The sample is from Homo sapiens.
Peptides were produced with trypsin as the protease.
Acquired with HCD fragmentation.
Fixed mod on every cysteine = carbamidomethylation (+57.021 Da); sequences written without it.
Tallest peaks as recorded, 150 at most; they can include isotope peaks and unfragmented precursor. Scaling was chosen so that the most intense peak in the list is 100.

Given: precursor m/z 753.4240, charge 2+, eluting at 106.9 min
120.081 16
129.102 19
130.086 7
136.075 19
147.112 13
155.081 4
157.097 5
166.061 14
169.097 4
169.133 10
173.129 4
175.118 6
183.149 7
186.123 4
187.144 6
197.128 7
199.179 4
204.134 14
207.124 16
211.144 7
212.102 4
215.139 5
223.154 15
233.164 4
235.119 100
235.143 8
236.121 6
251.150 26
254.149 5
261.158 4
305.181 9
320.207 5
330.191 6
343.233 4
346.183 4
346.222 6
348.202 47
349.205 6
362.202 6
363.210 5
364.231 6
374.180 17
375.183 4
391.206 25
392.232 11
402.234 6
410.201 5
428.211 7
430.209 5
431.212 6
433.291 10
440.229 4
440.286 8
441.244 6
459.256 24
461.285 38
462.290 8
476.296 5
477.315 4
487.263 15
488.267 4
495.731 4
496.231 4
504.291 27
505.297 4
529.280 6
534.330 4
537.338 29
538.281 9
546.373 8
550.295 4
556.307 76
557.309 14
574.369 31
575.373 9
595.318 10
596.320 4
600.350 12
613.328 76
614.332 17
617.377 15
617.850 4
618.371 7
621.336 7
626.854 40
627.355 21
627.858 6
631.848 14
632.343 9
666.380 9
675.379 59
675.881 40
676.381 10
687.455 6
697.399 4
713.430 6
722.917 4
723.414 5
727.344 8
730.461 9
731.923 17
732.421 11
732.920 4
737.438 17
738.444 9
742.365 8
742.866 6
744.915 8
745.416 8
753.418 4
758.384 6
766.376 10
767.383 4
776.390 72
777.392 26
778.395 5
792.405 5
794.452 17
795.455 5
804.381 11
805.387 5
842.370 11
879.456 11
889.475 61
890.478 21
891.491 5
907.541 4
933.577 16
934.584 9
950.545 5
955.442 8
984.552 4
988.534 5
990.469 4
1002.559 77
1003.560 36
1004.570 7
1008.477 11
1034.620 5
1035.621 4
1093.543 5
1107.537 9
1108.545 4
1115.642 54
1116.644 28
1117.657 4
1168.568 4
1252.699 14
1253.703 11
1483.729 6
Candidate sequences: {"[+43.0058]-LPHLLLYGPPGTGK": 0.99}
Modifications: carbamylation on the N-terminus; Molecular formula: C71H112N18O18; Calculated mass: 1504.8402 Da; Share of listed intensity explained: 68%; Bonds covered: 13 of 13; Source protein: Replication factor C subunit 5 (RFC5, P40937); Position in protein: 53-66; Taxon: Homo sapiens; Neutral mass: 1504.833 Da; Order taken from the database: none
Peak identities:
235.119 → internal PH
1002.559 → y10
556.307 → y6
613.328 → y7
776.390 → y8
889.475 → y9
675.379 → y13++
1115.642 → y11
348.202 → internal PHL
626.854 → y12++
675.881 → y13++ isotope
461.285 → internal PHLL
1003.560 → y10 isotope
574.369 → internal PHLLL
1116.644 → y11 isotope
504.291 → b4
251.150 → internal HL
777.392 → y8 isotope
391.206 → b3
459.256 → y5
627.355 → y12++ isotope
890.478 → y9 isotope
129.102 → a1
136.075 → imm. Y
614.332 → y7 isotope
207.124 → internal PH-CO
223.154 → internal HL-CO
617.377 → b5
204.134 → y2
1252.699 → y12
557.309 → y6 isotope
147.112 → y1
1253.703 → y12 isotope
595.318 → y7-H2O
676.381 → y13++ 2nd isotope
305.181 → y3
730.461 → b6
666.380 → y13-H2O++
575.373 → internal PHLLL isotope
744.915 → prec-NH3++
745.416 → prec-NH3++ isotope
462.290 → internal PHLL isotope
130.086 → y1-NH3
1004.570 → y10 2nd isotope
758.384 → y8-H2O
236.121 → internal PH isotope
364.231 → internal HLL
349.205 → internal PHL isotope
441.244 → y5-H2O
627.858 → y12++ 2nd isotope
362.202 → y4
363.210 → a3
410.201 → internal PPGTG
254.149 → b2
157.097 → b1
778.395 → y8 2nd isotope
950.545 → b8
476.296 → a4
477.315 → internal HLLL
505.297 → b4 isotope
984.552 → y10-H2O
617.850 → y12-H2O++
155.081 → internal GP
186.123 → y2-H2O
596.320 → y7-H2O isotope